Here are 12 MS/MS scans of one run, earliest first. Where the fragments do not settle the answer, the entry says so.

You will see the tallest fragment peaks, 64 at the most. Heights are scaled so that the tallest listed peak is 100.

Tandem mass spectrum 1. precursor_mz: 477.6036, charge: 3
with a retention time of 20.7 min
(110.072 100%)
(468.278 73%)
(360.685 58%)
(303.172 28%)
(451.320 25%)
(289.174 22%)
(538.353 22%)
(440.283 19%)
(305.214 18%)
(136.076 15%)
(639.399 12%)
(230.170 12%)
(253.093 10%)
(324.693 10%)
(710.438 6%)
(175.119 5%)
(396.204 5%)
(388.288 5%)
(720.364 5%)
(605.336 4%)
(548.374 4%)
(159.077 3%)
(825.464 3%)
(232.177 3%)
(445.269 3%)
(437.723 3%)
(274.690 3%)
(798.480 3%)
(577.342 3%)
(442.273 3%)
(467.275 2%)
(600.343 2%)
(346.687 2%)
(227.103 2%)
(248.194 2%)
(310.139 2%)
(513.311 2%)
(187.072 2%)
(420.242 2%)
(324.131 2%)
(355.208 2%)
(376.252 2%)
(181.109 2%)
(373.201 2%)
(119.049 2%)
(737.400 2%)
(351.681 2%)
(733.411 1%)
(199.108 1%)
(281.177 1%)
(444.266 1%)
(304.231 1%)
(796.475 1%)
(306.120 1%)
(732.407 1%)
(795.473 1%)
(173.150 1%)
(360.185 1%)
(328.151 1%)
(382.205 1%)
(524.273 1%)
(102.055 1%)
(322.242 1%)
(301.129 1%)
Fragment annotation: 110.07 immonium H, 468.28 b1, 360.69 b3^2, 303.17 b2^2, 451.32 y1, 538.35 y2, 440.28 a1, 305.21 tag ion, 136.08 immonium Y, 639.40 y3, 253.09 HD internal, 710.44 y4, 396.20 b4^2, 720.36 b3, 605.34 b2, 159.08 DA-CO internal, 825.46 y5, 437.72 b5-H2O^2, 577.34 a2, 187.07 DA internal, 324.13 HDA internal, 351.68 b3-H2O^2
Ranked matches:
  [TMTpro]-YHDATSK[TMTpro] at M+1 | 99%
Observed mass: 1429.789 Da (M+1 peak)

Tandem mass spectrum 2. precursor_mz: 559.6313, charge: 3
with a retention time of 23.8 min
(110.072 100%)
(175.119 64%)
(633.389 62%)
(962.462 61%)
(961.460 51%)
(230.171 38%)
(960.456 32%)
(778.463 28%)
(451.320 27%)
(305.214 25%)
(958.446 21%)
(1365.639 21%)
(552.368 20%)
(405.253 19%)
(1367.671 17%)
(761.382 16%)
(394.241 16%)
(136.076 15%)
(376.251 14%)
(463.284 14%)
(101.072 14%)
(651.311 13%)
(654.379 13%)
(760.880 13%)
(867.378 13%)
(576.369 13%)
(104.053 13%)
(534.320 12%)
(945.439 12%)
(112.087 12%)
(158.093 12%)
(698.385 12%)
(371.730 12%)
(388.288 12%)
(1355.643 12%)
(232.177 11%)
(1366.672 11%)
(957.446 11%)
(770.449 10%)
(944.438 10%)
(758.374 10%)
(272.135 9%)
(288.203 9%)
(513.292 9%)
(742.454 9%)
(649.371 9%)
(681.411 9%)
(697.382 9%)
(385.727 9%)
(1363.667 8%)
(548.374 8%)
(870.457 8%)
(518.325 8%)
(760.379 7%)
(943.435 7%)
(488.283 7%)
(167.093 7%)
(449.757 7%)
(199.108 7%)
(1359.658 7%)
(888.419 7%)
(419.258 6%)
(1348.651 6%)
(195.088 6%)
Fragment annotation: 175.12 y1, 305.21 tag ion, 405.25 y4^2, 376.25 b1, 651.31 b3, 867.38 b5, 104.05 immonium M, 112.09 immonium R-NH3, 158.09 y1-NH3, 513.29 y6^2
Ranked matches:
  [TMTpro]-AC[Carbamidomethyl]DTDMAK[TMTpro]R at M+1 | 45%
Observed mass: 1675.872 Da (M+1 peak)

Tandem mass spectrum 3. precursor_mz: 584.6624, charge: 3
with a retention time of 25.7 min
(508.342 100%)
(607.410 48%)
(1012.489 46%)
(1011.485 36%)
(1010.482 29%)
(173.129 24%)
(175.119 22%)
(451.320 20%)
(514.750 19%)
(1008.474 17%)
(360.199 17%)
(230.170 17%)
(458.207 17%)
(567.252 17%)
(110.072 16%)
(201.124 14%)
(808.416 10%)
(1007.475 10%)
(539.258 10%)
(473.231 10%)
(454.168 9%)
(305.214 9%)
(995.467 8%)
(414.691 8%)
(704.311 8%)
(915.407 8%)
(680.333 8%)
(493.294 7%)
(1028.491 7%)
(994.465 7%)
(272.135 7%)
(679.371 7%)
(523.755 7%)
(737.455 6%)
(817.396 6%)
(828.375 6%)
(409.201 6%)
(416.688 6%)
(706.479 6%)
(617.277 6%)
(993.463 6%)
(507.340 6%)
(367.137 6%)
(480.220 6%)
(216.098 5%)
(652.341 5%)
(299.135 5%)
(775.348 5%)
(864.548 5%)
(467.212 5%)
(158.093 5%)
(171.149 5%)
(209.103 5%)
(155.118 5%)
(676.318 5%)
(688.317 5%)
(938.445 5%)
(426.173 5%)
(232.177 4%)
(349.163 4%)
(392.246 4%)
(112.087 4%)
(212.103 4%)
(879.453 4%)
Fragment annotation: 508.34 y2, 607.41 y3, 173.13 a2, 451.32 y1, 514.75 b11-H2O^2, 567.25 b6, 110.07 immonium H, 201.12 b2, 539.26 a6, 473.23 b10^2, 305.21 tag ion, 680.33 b7, 1028.49 b11-H2O, 523.76 b11^2, 817.40 b8, 409.20 b8^2, 706.48 y4, 367.14 GGDH internal, 652.34 a7, 864.55 y6, 209.10 HA internal
Ranked matches:
  LSGGDHIHAGTVVGK[TMTpro] | 99%
Precursor error: +0.2 ppm; Protein match: Ribulose bisphosphate carboxylase large chain (rbcL, O03042); Observed mass: 1750.965 Da

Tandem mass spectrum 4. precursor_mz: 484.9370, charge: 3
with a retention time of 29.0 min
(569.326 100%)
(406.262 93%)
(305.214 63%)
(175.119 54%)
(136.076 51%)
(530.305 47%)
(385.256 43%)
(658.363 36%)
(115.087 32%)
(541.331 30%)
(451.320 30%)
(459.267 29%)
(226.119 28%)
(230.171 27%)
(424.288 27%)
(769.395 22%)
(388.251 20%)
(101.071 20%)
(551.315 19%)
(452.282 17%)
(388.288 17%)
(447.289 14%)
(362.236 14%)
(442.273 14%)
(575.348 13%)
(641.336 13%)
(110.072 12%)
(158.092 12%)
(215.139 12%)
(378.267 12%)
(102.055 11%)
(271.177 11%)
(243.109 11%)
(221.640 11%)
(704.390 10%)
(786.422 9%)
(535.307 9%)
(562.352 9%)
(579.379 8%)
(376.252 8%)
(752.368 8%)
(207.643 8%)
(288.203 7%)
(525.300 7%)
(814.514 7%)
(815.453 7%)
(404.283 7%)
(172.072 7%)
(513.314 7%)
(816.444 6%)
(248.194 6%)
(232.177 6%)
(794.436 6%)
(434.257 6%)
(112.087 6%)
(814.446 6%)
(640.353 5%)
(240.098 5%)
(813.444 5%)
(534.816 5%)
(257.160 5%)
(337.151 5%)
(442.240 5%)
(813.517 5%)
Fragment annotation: 569.33 b2, 406.26 b1, 305.21 tag ion, 175.12 y1, 136.08 immonium Y, 530.31 y5, 658.36 y6, 541.33 a2, 459.27 y4, 226.12 PQ internal, 769.40 y7-NH3, 101.07 immonium Q, 551.32 b2-H2O, 641.34 y6-NH3, 158.09 y1-NH3, 378.27 a1, 271.18 y2-NH3, 243.11 AGN internal, 786.42 y7, 288.20 y2, 172.07 GN internal, 794.44 b4, 112.09 immonium R-NH3, 442.24 y8^2
Ranked matches:
  [TMTpro]-TYPQQAGNIR at M+1 | 99%
Protein match: Eukaryotic translation initiation factor 5A-3 (ELF5A-3, Q9C505); Observed mass: 1451.789 Da (M+1 peak)

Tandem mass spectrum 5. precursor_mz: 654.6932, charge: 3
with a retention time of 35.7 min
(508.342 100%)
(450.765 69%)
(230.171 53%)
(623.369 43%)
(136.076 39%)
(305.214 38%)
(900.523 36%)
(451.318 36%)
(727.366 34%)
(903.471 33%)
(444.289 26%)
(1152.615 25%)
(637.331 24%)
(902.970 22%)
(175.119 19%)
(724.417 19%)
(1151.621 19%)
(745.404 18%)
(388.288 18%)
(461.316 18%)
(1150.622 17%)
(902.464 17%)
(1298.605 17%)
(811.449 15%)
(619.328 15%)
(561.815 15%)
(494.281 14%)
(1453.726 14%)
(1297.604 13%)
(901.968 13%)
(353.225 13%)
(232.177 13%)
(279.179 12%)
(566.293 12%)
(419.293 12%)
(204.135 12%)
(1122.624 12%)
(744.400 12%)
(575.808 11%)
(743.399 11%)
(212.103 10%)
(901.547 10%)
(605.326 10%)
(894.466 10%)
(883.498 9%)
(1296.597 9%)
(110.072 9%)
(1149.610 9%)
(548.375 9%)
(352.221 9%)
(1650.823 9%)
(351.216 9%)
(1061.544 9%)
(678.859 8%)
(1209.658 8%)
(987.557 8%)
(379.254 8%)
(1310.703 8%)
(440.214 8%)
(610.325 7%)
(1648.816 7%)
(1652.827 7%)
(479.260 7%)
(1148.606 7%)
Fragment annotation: 508.34 y2, 450.77 b5^2, 623.37 y3, 136.08 immonium Y, 305.21 tag ion, 900.52 b5, 451.32 y1, 727.37 b10^2, 1152.62 b7+2i, 724.42 y4, 1151.62 b7+i, 461.32 b1, 1150.62 b7, 811.45 y5, 619.33 b8^2, 494.28 b6^2, 1453.73 b10, 1122.62 a7, 575.81 b7^2, 212.10 PN internal, 883.50 b5-NH3, 1061.54 y7, 987.56 b6, 440.21 PNID internal, 610.33 b8-H2O^2
Ranked matches:
  [TMTpro]-RPNIDSYSTN[Deamidated]GK[TMTpro] at M+1 | 90%
Observed mass: 1961.058 Da (M+1 peak)

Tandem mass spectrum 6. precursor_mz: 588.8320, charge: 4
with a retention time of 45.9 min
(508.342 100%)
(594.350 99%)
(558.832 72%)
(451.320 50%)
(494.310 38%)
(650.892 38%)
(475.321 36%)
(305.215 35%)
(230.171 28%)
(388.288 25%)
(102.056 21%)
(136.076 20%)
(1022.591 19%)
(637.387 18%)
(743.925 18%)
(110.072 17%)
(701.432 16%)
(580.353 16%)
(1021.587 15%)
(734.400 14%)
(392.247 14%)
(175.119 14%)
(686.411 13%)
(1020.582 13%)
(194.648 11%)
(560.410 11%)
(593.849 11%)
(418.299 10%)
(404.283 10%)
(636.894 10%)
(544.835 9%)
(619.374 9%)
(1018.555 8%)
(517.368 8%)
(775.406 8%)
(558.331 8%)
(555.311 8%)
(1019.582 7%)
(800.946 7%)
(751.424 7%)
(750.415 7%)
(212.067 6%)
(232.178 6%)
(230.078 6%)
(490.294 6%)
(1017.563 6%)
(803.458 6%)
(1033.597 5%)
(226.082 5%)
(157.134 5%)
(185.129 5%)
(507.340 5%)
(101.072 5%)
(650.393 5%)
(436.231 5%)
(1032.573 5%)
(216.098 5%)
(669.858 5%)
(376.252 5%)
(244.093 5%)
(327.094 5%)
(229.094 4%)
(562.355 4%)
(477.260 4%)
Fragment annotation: 508.34 y2, 594.35 b5^2, 558.83 b4^2, 451.32 y1, 494.31 b3^2, 650.89 b6^2, 305.22 tag ion, 102.06 immonium E, 136.08 immonium Y, 637.39 y3, 743.93 b8^2, 734.40 y4-NH3, 392.25 b1, 686.41 b7^2, 619.37 y3-H2O, 555.31 b2, 800.95 b9^2, 751.42 y4, 230.08 DN internal, 226.08 NE-H2O internal, 157.13 AL-CO internal, 185.13 AL internal, 216.10 NE-CO internal, 244.09 NE internal, 229.09 NN internal, 562.36 K[TMTpro]E internal
Ranked matches:
  [TMTpro]-SYK[TMTpro]EALADNNEGK[TMTpro] at M+1 | 99%
Observed mass: 2351.299 Da (M+1 peak)

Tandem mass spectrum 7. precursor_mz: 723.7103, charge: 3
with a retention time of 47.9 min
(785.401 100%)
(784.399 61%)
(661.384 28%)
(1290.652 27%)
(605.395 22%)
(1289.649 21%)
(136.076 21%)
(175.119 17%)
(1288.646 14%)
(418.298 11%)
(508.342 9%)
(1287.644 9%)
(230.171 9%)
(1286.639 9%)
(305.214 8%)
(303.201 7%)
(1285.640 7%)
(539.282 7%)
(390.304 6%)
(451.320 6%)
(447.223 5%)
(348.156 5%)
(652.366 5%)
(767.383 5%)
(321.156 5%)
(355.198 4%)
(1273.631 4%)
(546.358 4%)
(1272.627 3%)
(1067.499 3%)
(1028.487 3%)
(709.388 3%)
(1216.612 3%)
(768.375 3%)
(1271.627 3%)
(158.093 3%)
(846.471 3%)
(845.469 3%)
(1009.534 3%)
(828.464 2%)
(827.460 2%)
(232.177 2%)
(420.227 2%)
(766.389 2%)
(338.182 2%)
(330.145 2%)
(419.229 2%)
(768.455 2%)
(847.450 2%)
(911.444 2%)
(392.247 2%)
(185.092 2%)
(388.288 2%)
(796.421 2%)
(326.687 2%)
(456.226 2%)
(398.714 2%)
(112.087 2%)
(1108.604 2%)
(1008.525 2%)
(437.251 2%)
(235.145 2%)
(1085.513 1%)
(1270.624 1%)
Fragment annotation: 605.40 y3, 136.08 immonium Y, 508.34 y2, 305.21 tag ion, 303.20 y3^2, 539.28 b2, 451.32 y1, 652.37 b3, 1067.50 b8-H2O, 709.39 b4, 768.46 y4, 847.45 b6-CH4SO, 911.44 b6, 392.25 b1, 796.42 b5, 1085.51 b8
Ranked matches:
  [TMTpro]-SM[Oxidation]LGSDSSVTDYPGK[TMTpro] at M+1 | 99%
Protein match: Phosphoglycerate mutase-like protein 1 (At5g64460, Q9FGF0); Observed mass: 2168.109 Da (M+1 peak)

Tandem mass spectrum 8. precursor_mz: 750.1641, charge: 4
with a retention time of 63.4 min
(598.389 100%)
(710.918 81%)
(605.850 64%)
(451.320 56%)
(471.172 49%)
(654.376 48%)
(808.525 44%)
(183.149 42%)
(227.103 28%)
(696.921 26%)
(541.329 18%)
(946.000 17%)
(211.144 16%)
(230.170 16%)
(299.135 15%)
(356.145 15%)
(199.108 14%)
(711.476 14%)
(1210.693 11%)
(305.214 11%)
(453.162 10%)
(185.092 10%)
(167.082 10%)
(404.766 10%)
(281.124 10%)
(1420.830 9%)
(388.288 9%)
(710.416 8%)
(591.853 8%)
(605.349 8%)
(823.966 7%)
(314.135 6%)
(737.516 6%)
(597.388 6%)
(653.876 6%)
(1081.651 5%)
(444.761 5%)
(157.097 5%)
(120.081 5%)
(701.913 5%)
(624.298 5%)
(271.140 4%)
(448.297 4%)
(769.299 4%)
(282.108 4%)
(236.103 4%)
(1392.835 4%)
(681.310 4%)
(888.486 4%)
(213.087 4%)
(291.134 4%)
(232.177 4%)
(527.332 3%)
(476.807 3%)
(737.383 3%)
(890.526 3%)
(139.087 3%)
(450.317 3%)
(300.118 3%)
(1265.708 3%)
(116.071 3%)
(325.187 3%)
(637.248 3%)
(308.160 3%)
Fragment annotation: 598.39 y2, 710.92 b8^2, 605.85 b6^2, 451.32 y1, 471.17 PEED internal, 654.38 b7^2, 808.53 y4, 183.15 PL-CO internal, 227.10 EP internal, 541.33 b5^2, 946.00 b12^2, 211.14 PL internal, 299.14 PSN internal, 356.15 EEP internal, 199.11 EP-CO internal, 711.48 y3, 1210.69 b6, 305.21 tag ion, 185.09 PS internal, 167.08 PS-H2O internal, 404.77 y4^2, 281.12 PSN-H2O internal, 1420.83 b8, 823.97 b10^2, 737.52 b1, 1081.65 b5, 157.10 PS-CO internal, 120.08 immonium F, 701.91 b8-H2O^2, 448.30 b3^2, 282.11 DPS-H2O internal, 1392.84 a8, 681.31 PLPEED internal, 888.49 b11^2, 213.09 DP internal, 476.81 b4^2, 300.12 DPS internal, 325.19 NPI internal
Ranked matches:
  [TMTpro]-K[TMTpro]SAGEEPLPEEDPSNPIFK[TMTpro] at M+1 | 75%
  [TMTpro]-K[TMTpro]SAGEEPLPEEDPSN[Deamidated]PIFK[TMTpro] | 25%
Either deamidation, or the instrument picked a heavier isotope.
Observed mass: 2996.627 Da (M+1 peak)

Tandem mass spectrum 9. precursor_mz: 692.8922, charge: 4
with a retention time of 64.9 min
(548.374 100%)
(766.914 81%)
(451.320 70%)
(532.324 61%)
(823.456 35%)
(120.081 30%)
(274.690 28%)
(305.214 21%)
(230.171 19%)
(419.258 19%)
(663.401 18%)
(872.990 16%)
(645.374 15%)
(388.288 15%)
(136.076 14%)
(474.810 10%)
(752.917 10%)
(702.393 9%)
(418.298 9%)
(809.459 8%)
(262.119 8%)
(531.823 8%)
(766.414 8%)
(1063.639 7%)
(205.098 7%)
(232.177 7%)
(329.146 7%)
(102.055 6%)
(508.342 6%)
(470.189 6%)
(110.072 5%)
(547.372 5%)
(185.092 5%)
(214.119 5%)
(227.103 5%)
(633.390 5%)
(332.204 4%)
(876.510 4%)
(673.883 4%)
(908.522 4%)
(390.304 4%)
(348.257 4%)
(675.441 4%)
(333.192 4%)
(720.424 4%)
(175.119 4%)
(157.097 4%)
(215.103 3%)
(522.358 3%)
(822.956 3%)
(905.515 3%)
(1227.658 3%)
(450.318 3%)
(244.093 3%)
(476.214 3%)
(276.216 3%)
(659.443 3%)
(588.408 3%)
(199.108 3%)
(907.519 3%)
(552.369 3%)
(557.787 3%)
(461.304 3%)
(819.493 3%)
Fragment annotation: 548.37 y2, 766.91 b9^2, 451.32 y1, 532.32 b4^2, 823.46 b10^2, 120.08 immonium F, 274.69 y2^2, 305.21 tag ion, 419.26 b1, 663.40 y3, 872.99 b11^2, 645.37 b6^2, 474.81 b3^2, 702.39 b8^2, 262.12 FGG internal, 1063.64 b4, 205.10 FG internal, 329.15 GGVD internal, 102.06 immonium E, 470.19 PEGGE internal, 214.12 GGV internal, 227.10 PE internal, 332.20 y3^2, 876.51 y6, 673.88 b7^2, 157.10 GV internal, 215.10 VD internal, 244.09 EGG internal, 199.11 PE-CO internal, 819.49 y5
Ranked matches:
  [TMTpro]-NPK[TMTpro]DPEGGEIVFGGVDPK[TMTpro] at M+1 | 99%
Observed mass: 2767.540 Da (M+1 peak)

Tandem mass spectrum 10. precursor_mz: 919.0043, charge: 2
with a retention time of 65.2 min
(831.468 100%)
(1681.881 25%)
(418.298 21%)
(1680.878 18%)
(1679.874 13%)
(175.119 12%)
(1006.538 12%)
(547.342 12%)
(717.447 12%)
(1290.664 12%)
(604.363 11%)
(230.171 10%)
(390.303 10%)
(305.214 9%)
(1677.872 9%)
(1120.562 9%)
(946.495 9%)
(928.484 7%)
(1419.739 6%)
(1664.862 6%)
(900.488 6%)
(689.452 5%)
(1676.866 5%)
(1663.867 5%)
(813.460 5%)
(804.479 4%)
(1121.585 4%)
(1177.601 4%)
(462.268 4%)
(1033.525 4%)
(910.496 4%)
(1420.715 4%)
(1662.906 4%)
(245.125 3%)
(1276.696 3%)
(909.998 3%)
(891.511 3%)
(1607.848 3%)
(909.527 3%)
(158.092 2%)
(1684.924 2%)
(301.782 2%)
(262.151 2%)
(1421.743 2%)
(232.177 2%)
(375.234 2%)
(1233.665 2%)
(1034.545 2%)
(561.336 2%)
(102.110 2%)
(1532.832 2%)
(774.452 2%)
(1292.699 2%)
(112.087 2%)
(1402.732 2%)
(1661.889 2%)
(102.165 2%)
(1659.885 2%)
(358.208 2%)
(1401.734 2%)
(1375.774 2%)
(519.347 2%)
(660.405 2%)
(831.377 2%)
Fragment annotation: 831.47 y9, 418.30 b1, 175.12 y1, 1006.54 b7, 547.34 b2, 717.45 b4, 1290.66 y14, 604.36 b3, 390.30 a1, 305.21 tag ion, 946.50 y10, 928.48 y10-H2O, 689.45 a4, 813.46 y9-H2O, 804.48 b5, 1177.60 b10, 462.27 y4, 1033.53 y11, 910.50 parent-NH3^2, 245.13 y2-NH3, 910.00 parent-H2O^2, 891.51 b6, 158.09 y1-NH3, 262.15 y2, 375.23 y3, 561.34 y5, 774.45 y8, 112.09 immonium R-NH3, 358.21 y3-NH3, 519.35 a2, 660.41 y6
Ranked matches:
  [TMTpro]-LEGISSN[Deamidated]GGGVVSLSR | 99%
Precursor error: +1.5 ppm; Observed mass: 1835.994 Da

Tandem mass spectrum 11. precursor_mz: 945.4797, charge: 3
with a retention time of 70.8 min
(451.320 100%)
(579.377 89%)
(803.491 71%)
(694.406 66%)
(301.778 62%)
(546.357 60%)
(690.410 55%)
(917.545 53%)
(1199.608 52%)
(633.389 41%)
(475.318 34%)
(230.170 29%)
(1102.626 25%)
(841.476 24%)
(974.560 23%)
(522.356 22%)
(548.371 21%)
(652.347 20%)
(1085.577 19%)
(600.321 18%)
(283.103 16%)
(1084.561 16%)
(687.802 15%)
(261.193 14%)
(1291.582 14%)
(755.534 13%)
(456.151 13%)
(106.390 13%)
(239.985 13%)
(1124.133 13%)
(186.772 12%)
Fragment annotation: 451.32 y1, 579.38 y3, 803.49 b6, 694.41 y4, 546.36 b3, 690.41 b5, 917.55 b7, 633.39 b4, 475.32 b2, 1102.63 b9, 841.48 y5, 974.56 b8, 522.36 y2, 1084.56 y8
Ranked matches:
  [TMTpro]-GLASGLNGQNSSMIDGGEFDGAK[TMTpro] at M+1 | 95%
Observed mass: 2833.417 Da (M+1 peak)

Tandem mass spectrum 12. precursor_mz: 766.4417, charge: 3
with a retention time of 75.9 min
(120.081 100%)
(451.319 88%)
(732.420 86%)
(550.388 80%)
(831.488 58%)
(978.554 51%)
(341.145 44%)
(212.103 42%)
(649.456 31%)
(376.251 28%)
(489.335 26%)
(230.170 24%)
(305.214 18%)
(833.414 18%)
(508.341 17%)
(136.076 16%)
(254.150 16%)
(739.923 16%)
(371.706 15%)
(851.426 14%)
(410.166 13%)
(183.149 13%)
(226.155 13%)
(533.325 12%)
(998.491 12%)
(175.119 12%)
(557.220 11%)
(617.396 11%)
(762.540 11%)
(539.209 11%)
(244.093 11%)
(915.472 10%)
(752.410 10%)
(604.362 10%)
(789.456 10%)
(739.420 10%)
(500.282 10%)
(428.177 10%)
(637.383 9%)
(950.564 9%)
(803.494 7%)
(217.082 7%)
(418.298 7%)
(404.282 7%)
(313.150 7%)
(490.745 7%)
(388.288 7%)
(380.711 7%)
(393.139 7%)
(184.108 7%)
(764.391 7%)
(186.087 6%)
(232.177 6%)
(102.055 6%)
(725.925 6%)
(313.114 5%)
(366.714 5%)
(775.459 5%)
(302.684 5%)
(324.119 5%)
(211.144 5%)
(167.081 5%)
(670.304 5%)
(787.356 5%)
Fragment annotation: 120.08 immonium F, 451.32 y1, 732.42 b4, 550.39 y2, 831.49 b5, 978.55 b6, 341.15 PNE internal, 212.10 PN internal, 649.46 y3, 376.25 b1, 489.34 b2, 305.21 tag ion, 557.22 PNESE internal, 617.40 b3, 762.54 y4, 244.09 QD internal, 428.18 PNES internal, 950.56 a6, 803.49 a5, 217.08 ES internal, 184.11 PN-CO internal, 102.06 immonium E, 670.30 PNESEL internal
Ranked matches:
  [TMTpro]-AIQDVFPNESELVVK[TMTpro] at M+1 | 98%
Observed mass: 2296.303 Da (M+1 peak)

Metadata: Organism: Arabidopsis thaliana. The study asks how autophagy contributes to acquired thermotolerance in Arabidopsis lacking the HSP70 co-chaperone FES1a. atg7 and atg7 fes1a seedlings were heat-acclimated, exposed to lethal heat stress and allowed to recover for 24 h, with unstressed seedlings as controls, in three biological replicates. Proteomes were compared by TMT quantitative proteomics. Recorded for this sample: material: seedlings; medium: MS solid medium. Proteins were digested with trypsin. Instrument = Q Exactive HF; fragmentation = HCD.